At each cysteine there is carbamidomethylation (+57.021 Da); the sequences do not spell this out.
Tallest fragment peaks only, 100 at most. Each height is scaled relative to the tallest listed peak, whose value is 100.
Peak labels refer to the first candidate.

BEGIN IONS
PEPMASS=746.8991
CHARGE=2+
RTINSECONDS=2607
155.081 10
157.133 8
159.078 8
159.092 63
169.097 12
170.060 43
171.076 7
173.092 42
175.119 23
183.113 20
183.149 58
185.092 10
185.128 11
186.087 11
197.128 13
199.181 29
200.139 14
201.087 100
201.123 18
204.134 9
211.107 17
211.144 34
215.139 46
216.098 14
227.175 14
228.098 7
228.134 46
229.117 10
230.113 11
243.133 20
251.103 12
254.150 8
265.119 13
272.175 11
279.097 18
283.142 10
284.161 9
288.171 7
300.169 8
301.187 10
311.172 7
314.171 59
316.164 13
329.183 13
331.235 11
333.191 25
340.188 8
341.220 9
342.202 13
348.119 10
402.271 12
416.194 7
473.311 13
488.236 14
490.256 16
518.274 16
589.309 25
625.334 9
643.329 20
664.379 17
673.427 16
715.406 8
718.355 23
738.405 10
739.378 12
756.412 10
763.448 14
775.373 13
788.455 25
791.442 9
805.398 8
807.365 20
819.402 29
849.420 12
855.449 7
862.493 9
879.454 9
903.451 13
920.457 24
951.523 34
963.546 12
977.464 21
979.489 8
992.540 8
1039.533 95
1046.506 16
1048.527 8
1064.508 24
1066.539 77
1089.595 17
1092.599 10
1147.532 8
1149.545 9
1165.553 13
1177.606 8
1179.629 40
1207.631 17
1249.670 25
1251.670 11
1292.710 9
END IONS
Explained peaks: 173.092 is a2+, 201.087 is b2+, 314.171 is b3+, 331.235 is y3+, 342.202 is int. LLD, 402.271 is y4+, 473.311 is y5+, 673.427 is y7+, 788.455 is y8+, 951.523 is y9+, 1048.527 is y10-H2O+, 1066.539 is y10+, 1179.629 is y11+, 1292.710 is y12+
Top hit: AELLDYDSLAAAIK - almost certain, 99%
Formula: C67H109N15O23
Mass error: +1.1 ppm
Matched intensity: 24%
Backbone bonds with an ion: 9 of 13
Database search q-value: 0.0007
Source protein: Cinnamoyl-CoA reductase 2-like (LOC104231437, A0A1U7X8G5)
Residues the ladder does not order: A1-E2, S8-L9, A12-K14

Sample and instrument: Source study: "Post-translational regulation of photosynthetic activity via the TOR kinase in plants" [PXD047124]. This sample is of Nicotiana benthamiana origin. Conditions of this sample: material: leaf; treatment: biotin labelling; time: 2 h; extract: streptavidin enrichment of biotinylated proteins. The digesting enzyme was trypsin. MS2 spectra: HCD, acquired on Q Exactive.